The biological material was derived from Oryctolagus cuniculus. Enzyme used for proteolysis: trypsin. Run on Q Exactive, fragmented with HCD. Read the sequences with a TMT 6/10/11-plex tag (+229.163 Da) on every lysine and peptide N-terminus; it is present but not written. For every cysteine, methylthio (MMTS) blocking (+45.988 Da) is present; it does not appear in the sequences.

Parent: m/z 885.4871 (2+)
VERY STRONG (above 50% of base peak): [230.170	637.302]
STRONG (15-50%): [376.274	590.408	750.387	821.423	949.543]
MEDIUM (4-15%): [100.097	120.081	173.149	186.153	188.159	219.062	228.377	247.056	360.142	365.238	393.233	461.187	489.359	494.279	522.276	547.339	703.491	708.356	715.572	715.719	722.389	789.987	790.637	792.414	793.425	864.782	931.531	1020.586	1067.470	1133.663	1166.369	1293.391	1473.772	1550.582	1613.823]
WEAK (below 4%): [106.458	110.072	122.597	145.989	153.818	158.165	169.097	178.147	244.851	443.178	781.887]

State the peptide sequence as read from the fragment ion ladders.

With m/z 885.4871 and charge 2+, the precursor has a neutral mass of 1768.960 Da.

With water plus a proton (19.018) as the starting point, the y ladder from the C-terminus reads:
y1 376.274: +357.256 = K(+229.16)
y2 489.359: +113.085 = L/I
y3 590.408: +101.049 = T
y4 703.491: +113.083 = L/I
y6 949.543: +246.052 = possibly C(+45.99) + P, or D + M (order not shown)
y7 1020.586: +71.043 = A
y8 1133.663: +113.077 = L/I
Delta mass, final y ion to intact peptide (MH+): 636.30 = a stretch that the mass alone does not identify

Beginning at a proton (1.007), read the b ions from the N-terminus:
b1 393.233: +392.226 = Y with the terminal +229.16
b2 522.276: +129.043 = E
b3 637.302: +115.026 = D
b4 750.387: +113.085 = L/I
b5 821.423: +71.036 = A
b7 1067.470: +246.047 = possibly C(+45.99) + P (order not shown)

What the steps support is YEDLA{246.047}LTLK; they leave the rest open. Any L could be I.

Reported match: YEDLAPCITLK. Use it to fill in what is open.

PC[Methylthio] weighs 246.050, for the gap of 246.047.
Its calculated mass is 1768.951 Da, and the precursor gives 1768.960.

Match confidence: 0.99
Matched peaks: 637.30 (b3+) | 230.17 (tag ion) | 821.42 (b5+) | 750.39 (b4+) | 949.54 (y6+) | 376.27 (y1+) | 590.41 (y3+) | 522.28 (b2+) | 489.36 (y2+) | 393.23 (b1+) | 793.43 (a5+) | 365.24 (a1+) | 247.06 (int(PC)) | 722.39 (a4+) | 461.19 (int(PCIT)) | 494.28 (a2+) | 360.14 (int(PCI)) | 703.49 (y4+) | 1067.47 (b7+) | 1020.59 (y7+) | 1133.66 (y8+) | 219.06 (int(PC-CO)) | 931.53 (y6-H2O+) | 169.10 (int(AP))